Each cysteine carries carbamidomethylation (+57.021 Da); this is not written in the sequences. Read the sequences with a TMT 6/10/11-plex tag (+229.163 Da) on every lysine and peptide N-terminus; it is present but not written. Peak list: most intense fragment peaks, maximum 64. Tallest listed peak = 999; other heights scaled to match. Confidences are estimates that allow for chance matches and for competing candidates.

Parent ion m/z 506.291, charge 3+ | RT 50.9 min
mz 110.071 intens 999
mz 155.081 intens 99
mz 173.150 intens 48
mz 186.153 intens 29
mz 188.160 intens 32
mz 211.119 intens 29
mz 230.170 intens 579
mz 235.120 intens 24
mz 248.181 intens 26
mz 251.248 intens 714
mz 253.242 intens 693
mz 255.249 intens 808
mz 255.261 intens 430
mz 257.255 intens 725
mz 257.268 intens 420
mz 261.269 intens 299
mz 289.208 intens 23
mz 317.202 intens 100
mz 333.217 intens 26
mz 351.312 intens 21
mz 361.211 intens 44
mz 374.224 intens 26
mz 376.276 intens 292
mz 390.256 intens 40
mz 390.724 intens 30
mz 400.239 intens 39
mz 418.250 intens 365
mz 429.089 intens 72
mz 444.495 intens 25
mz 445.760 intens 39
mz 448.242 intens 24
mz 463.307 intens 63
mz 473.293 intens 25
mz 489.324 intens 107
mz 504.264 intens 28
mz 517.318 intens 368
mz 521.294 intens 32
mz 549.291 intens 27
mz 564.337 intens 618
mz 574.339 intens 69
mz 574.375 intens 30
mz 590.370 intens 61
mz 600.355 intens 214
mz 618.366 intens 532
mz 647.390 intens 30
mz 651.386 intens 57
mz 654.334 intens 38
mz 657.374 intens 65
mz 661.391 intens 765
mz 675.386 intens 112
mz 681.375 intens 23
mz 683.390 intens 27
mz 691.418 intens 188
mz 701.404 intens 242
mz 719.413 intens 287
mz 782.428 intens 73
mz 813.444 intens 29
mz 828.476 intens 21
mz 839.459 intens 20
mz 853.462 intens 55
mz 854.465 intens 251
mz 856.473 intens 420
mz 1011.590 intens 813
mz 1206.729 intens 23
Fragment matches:
376.276  y1 +K
564.337  y3 +GM
661.391  y4 +P
317.202  b1 +S
418.250  b2 +T
517.318  b3 +V
618.366  b4 +T
719.413  b5 +T
856.473  b6 +H
400.239  b2-H2O
600.355  b4-H2O
701.404  b5-H2O
289.208  a1
390.256  a2
489.324  a3
590.370  a4
691.418  a5
828.476  a6
155.081  internal-PG
235.120  internal-HP
110.071  immonium H
230.170  cleaved tag
Interpretation: STVTTHPGMK (0.99)
PTMs: only the fixed ones; Chemical formula: C60[13C]8H115N15[15N]2O19S; Calculated mass: 1515.8485 Da; Share of listed intensity explained: 50%; Bonds covered: 8 of 9; From protein: protein deglycase (A0A3Q2CVU6); Position in protein: 121-130; Taxon: Cyprinodon variegatus; Observed mass: 1515.851 Da; Cleavage: one end was not made by the enzyme; Order not fixed by the main ion series: G8-M9

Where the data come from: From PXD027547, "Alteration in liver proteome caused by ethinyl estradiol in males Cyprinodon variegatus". Species: Cyprinodon variegatus. Experimental condition: run type: fraction series; material: liver; sex: male; TMT mix: 5 ethinyl estradiol 100 ng/L pools and 5 solvent control (DMSO) pools; time: 7 days exposure. Proteins were subjected to digestion with trypsin. Measured on LTQ Orbitrap Elite.